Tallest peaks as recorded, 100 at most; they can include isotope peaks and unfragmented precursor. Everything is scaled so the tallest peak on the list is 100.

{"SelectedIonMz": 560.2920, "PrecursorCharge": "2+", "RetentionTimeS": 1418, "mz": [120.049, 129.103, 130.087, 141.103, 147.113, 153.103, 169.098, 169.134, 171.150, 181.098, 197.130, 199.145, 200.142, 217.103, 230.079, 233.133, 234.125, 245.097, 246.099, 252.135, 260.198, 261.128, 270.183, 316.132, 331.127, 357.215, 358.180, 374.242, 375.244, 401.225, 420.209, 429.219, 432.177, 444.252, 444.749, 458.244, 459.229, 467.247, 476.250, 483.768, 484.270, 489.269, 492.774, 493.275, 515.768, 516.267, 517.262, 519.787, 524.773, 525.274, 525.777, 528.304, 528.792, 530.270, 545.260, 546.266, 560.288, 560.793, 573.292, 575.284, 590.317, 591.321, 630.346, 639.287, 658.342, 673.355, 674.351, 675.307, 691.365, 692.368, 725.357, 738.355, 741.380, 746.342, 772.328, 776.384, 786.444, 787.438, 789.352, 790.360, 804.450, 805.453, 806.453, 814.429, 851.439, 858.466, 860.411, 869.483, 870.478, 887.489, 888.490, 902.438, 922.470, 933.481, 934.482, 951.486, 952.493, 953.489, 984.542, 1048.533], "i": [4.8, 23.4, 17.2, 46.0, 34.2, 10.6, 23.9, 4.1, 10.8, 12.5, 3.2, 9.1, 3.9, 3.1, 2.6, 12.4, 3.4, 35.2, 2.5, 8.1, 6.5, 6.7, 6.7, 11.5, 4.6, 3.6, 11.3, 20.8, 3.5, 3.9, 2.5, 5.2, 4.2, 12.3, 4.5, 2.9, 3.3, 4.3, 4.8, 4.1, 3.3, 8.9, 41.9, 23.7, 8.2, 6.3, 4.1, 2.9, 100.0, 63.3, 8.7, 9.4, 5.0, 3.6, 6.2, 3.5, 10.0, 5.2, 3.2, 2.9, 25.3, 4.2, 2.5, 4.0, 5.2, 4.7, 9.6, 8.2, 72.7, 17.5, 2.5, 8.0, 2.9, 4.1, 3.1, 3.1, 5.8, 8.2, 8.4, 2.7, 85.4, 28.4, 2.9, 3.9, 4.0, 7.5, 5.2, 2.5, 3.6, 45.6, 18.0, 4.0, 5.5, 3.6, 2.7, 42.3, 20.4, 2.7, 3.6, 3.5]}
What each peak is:
ion	m/z
y9²⁺	524.77
y7	804.45
y6	691.37
y9²⁺ iso1	525.27
a2	141.10
y8-CH4SO	887.49
y8	951.49
y9-CH4SO²⁺	492.77
internal-PM(ox)	245.10
y1	147.11
y7 iso1	805.45
y5	590.32
b2	169.10
y9-CH4SO²⁺ iso1	493.28
y1-H2O	129.10
y3	374.24
y8 iso1	952.49
y8-CH4SO iso1	888.49
y6 iso1	692.37
y1-NH3	130.09
internal-M(ox)L-CO	233.13
b3	316.13
internal-PM(ox)L	358.18
parent²⁺	560.29
y4	489.27
y9²⁺ iso2	525.78
y9-H2O²⁺	515.77
internal-PM(ox)LTTD	675.31
b3-CH4SO	252.14
internal-M(ox)L	261.13
y2	260.20
y9-H2O²⁺ iso1	516.27
y7-H2O	786.44
b4	429.22
parent²⁺ iso1	560.79
y8²⁺	476.25
y6-H2O	673.36
internal-TDN	331.13
y5 iso1	591.32
internal-TTDN	432.18
b7	746.34
a4	401.23
y3-NH3	357.22
y8-H2O	933.48
b5	530.27
y9-CH4SO	984.54
y3 iso1	375.24
y9	1048.53
internal-PM(ox)LT	459.23
y5-NH3	573.29
internal-PM(ox)-CO	217.10
y7 iso2	806.45
y8-H2O iso1	934.48
y8 iso2	953.49
internal-DN	230.08
internal-PM(ox) iso1	246.10
Interpretation: APM(ox)LTTDNLK
Confidence in the match: confident, 99%
Close rivals: none in contention
Chemical formula: C47H82N12O17S
Calculated monoisotopic mass: 1118.5642 Da
Precursor mass error: +4.7 ppm
Explained intensity: 81%
Backbone bonds with an ion: 9 of 9
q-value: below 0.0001
Source protein: Glycerol-3-phosphate dehydrogenase, mitochondrial (GUT2, P32191)
Protein's organism: Saccharomyces cerevisiae
Neutral mass: 1118.569 Da

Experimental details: The sample analysed here came from Saccharomyces cerevisiae. Conditions of this sample: material: mitochondria; genotype: fmp40 deletion; method: Orbitrap Exploris 480, DDA positive mode. The proteins underwent trypsin digestion. MS2 fragmentation method: HCD.